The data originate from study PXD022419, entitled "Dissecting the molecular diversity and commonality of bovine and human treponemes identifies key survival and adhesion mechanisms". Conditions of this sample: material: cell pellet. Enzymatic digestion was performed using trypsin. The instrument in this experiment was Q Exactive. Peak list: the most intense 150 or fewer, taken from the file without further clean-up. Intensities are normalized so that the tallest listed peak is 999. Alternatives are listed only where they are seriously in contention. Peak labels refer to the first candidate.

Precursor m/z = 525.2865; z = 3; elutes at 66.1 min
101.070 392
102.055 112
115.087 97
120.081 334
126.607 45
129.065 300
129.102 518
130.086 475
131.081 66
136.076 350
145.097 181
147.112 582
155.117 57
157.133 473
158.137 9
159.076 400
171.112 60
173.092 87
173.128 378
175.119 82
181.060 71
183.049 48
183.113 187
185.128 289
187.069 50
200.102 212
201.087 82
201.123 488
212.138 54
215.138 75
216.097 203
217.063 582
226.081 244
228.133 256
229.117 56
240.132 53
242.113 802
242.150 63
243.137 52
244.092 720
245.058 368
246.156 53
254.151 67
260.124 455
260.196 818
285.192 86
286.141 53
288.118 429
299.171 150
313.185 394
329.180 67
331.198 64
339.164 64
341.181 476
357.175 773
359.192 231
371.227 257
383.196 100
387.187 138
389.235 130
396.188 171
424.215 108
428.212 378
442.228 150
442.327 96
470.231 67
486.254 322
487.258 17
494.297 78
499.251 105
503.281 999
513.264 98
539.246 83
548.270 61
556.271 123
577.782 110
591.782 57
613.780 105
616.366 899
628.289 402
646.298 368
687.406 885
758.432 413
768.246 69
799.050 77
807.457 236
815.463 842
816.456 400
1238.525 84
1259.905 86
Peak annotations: 147.112 (y1+ +K); 260.196 (y2+ +L); 389.235 (y3+ +E); 503.281 (y4+ +N); 616.366 (y5+ +I); 687.406 (y6+ +A); 758.432 (y7+ +A); 815.463 (y8+ +G); 159.076 (b2+ +TG); 260.124 (b3+ +T); 359.192 (b4+ +V); 646.298 (b7+ +TAD); 129.102 (y1-H2O+); 130.086 (y1-NH3+); 371.227 (y3-H2O+); 486.254 (y4-NH3+); 243.137 (y4-H2O++); 242.113 (b3-H2O+); 341.181 (b4-H2O+); 442.228 (b5-H2O+); 513.264 (b6-H2O+); 628.289 (b7-H2O+); 131.081 (a2+); 331.198 (a4+); 101.070 (internal GA-CO); 129.065 (internal GA); 145.097 (internal TA-CO); 157.133 (internal AI-CO); 171.112 (internal IG); 173.092 (internal TA); 173.128 (internal TV-CO); 183.113 (internal TV-H2O); 185.128 (internal AI); 187.069 (internal AD); 200.102 (internal GAA); 201.123 (internal TV); 216.097 (internal NE-CO); 226.081 (internal NE-H2O); 228.133 (internal IN); 229.117 (internal DI); 242.150 (internal IGA); 244.092 (internal NE); 286.141 (internal DIG); 288.118 (internal TAD); 299.171 (internal AIN); 313.185 (internal IGAA); 339.164 (internal INE-H2O); 357.175 (internal INE); 387.187 (internal VTAD); 428.212 (internal AINE); 102.055 (E immonium); 158.137 (internal AI-CO isotope); 487.258 (y4-NH3+ isotope)
Best match: TGTVTADIGAAINELK, very high
Molecular formula: C67H116N18O25 | Monoisotopic mass: 1572.8359 Da | Precursor error: +1.1 ppm | Matched intensity: 79% | Bond coverage: 12 of 15 | Observed mass: 1572.838 Da | Order not shown by the fragments: T1-G2, T5-D7